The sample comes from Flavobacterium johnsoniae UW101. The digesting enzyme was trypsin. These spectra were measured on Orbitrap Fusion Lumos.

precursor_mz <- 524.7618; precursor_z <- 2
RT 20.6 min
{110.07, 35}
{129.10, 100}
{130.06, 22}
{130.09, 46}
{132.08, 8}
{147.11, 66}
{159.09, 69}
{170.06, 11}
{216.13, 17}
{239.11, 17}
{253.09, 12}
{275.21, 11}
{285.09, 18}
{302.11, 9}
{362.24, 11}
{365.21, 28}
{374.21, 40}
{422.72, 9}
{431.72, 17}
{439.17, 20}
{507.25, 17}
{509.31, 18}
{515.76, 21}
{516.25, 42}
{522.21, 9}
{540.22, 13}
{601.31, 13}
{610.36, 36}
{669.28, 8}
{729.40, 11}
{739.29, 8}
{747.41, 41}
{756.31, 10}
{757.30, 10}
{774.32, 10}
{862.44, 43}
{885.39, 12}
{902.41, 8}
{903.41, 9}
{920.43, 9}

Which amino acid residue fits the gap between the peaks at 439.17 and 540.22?
The gap is 101.05, which matches threonine (T), residue mass 101.05.

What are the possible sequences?
WDHTFSKK
Posterior probability: 99%

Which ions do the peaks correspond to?
129.10 y1-H2O
159.09 imm(W)
147.11 y1
130.09 y1-NH3
862.44 y7
516.25 p-NH3++
747.41 y6
374.21 y6++
610.36 y5
110.07 imm(H)
365.21 y6-H2O++
515.76 p-H2O++
439.17 b3
509.31 y4
239.11 internal-HT
431.72 y7++
216.13 internal-SK
540.22 b4
885.39 b7-NH3
253.09 internal-DH
275.21 y2
362.24 y3
729.40 y6-H2O
774.32 b6
756.31 b6-H2O
302.11 b2
522.21 b4-H2O
422.72 y7-H2O++
902.41 b7
669.28 b5-H2O

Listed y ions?
y1, y2, y3, y4, y5, y6 and y7.